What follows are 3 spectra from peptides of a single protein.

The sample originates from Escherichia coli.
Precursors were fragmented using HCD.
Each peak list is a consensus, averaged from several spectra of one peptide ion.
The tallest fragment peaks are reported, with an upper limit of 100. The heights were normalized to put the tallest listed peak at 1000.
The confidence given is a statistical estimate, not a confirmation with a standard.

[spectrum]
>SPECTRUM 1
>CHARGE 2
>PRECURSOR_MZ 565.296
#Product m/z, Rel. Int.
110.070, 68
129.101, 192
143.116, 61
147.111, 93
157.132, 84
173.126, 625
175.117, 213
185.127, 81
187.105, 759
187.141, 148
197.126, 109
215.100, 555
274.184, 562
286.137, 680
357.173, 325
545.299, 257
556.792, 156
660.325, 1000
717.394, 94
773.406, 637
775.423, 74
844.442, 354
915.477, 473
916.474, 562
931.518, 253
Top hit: DVAALN[Deamidated]GVDVR 99%
Marked peaks:
  157.13 internal AL-CO
  175.12 y1
  185.13 internal AL
  187.11 a2
  215.10 b2
  274.18 y2
  286.14 b3
  357.17 b4
  545.30 y5
  660.33 y6
  773.41 y7
  844.44 y8
  915.48 y9

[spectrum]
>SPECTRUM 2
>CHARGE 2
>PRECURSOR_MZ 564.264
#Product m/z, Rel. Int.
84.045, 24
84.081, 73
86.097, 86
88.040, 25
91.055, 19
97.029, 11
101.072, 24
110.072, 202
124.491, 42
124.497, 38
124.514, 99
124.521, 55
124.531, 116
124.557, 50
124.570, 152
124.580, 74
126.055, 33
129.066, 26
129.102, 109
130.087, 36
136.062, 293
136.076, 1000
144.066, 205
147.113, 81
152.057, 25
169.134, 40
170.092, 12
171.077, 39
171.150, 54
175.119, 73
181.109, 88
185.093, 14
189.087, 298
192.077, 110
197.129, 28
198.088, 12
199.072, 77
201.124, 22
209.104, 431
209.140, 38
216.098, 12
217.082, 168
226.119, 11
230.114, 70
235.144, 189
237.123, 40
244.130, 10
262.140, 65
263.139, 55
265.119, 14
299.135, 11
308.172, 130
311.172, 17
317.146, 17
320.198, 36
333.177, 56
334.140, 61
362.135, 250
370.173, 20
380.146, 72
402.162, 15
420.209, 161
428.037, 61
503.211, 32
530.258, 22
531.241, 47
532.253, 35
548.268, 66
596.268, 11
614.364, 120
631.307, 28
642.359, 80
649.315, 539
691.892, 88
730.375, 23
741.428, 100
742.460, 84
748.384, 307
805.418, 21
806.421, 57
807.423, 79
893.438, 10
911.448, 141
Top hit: DTYVTQSADK 99%
Marked peaks:
  84.05 immonium Q-NH3
  84.08 immonium K-NH3
  88.04 a1
  101.07 immonium Q
  129.10 y1-H2O
  130.09 y1-NH3
  136.08 immonium Y
  147.11 y1
  189.09 a2
  198.09 internal QS-H2O
  199.07 b2-H2O
  201.12 internal VT
  216.10 internal QS
  217.08 b2
  230.11 internal TQ
  235.14 internal YV-CO
  237.12 internal TY-CO
  244.13 y2-H2O
  262.14 y2
  263.14 internal YV
  265.12 internal TY
  299.14 internal TQS-H2O
  317.15 internal TQS
  333.18 y3
  362.14 b3-H2O
  380.15 b3
  402.16 internal QSAD
  420.21 y4
  530.26 y5-H2O
  531.24 y5-NH3
  548.27 y5
  631.31 y6-H2O
  649.32 y6
  730.38 y7-H2O
  748.38 y7
  893.44 y8-H2O
  911.45 y8

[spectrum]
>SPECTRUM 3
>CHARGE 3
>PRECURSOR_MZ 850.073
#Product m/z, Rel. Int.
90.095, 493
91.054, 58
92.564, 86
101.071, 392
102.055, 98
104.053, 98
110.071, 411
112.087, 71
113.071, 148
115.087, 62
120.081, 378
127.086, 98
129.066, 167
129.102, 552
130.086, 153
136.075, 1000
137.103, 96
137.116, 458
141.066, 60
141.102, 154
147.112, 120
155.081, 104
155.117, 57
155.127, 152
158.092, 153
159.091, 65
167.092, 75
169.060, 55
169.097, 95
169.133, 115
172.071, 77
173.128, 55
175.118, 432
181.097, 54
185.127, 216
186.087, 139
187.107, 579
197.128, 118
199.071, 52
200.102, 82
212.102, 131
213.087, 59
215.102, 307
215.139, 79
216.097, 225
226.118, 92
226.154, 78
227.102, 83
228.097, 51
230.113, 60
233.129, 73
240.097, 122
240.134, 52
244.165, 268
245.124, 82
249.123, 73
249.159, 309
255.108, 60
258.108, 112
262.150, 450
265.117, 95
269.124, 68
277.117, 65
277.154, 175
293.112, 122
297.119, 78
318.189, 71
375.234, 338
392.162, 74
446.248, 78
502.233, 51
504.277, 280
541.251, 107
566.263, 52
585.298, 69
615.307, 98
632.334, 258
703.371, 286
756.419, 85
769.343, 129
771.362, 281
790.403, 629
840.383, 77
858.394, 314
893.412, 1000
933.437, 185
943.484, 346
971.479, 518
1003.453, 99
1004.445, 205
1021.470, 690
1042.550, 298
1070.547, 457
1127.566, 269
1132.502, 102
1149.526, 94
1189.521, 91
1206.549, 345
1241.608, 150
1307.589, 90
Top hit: DVVN[Deamidated]RADSIVGNTGQQCSAQEISR 99%
Marked peaks:
  101.07 immonium Q
  102.06 immonium E
  112.09 immonium R-NH3
  158.09 y1-NH3
  172.07 internal GN
  175.12 y1
  186.09 internal GQ
  187.11 a2
  200.10 internal AQ
  215.10 b2
  216.10 internal NT
  230.11 internal QE-CO
  240.10 internal QE-H2O
  245.12 y2-NH3
  258.11 internal QE
  262.15 y2
  375.23 y3
  502.23 y9-H2O 2+
  504.28 y4
  566.26 y10-H2O 2+
  585.30 b5
  615.31 y5-NH3
  632.33 y5
  703.37 y6
  771.36 b7
  790.40 y7
  840.38 b8-H2O
  858.39 b8
  893.41 y8
  943.48 a9
  971.48 b9
  1003.45 y9-H2O
  1004.45 y9-NH3
  1021.47 y9
  1042.55 a10
  1070.55 b10
  1127.57 b11
  1132.50 y10-NH3
  1149.53 y10
  1189.52 y11-NH3
  1206.55 y11
  1241.61 b12
  1307.59 y12

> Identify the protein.
Mating pair stabilization protein TraN (traN, P24082).

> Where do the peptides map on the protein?
DVVNRADSIVGNTGQQCSAQEISR (116-139), DTYVTQSADK (339-348), DVAALNGVDVR (434-444).

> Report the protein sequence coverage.
45/602 residues (7%).